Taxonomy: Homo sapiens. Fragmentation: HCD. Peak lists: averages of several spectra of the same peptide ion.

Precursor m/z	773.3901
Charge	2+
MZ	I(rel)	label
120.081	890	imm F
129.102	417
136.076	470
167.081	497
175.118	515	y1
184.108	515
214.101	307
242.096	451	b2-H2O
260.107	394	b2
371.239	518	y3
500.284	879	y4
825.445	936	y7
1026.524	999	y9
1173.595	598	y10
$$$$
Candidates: {"QMLFSNPLDEPVR": 0.99}
Modified residues: none
Formula: C68H108N18O21S
Theoretical neutral mass: 1544.7657 Da
Matched intensity: 74%
From protein: Protein-glutamine gamma-glutamyltransferase E (TGM3, Q08188)
Taxon: Homo sapiens
Residues whose order the peaks leave open: Q1-M2, S5-N6, P7-D9, P11-V12